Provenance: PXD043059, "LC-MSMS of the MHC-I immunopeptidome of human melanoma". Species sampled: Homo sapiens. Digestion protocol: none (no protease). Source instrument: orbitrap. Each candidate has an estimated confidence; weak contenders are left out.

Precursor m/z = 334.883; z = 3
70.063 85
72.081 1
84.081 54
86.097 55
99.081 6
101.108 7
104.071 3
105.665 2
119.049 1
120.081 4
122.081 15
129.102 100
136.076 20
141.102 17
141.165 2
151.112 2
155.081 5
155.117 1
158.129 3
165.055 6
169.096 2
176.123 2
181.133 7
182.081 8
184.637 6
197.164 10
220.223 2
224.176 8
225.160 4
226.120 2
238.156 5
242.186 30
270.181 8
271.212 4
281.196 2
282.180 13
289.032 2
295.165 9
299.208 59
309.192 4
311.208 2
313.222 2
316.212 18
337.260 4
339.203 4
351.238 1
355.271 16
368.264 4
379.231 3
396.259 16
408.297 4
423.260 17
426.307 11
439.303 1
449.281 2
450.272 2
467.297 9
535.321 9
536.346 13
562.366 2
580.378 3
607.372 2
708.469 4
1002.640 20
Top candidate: KLGPALKIY, very high
Modified residues: none
Molecular formula: C49H83N11O11
Calculated mass: 1001.6274 Da
Intensity explained: 58%
Cleavages seen: 7 of 8
Order not shown by the fragments: K1-L2
Fragment assignments:
ion	m/z
imm K-NH3	84.081
imm L/I	86.097
a1	101.108
imm Y	136.076
b3-H2O++	141.102
internal-GP	155.081
internal-PA	169.096
y1	182.081
b2-H2O	224.176
b2-NH3	225.160
internal-GPA	226.120
b2	242.186
a3	271.212
b3-H2O	281.196
b3-NH3	282.180
y2	295.165
b3	299.208
internal-ALK	313.222
internal-LGPA	339.203
internal-LKI	355.271
a4	368.264
b4-NH3	379.231
b4	396.259
y3	423.260
internal-ALKI	426.307
a5	439.303
b5-H2O	449.281
b5-NH3	450.272
b5	467.297
y4	536.346
b6-H2O	562.366
b6	580.378
b7	708.469
p	1002.640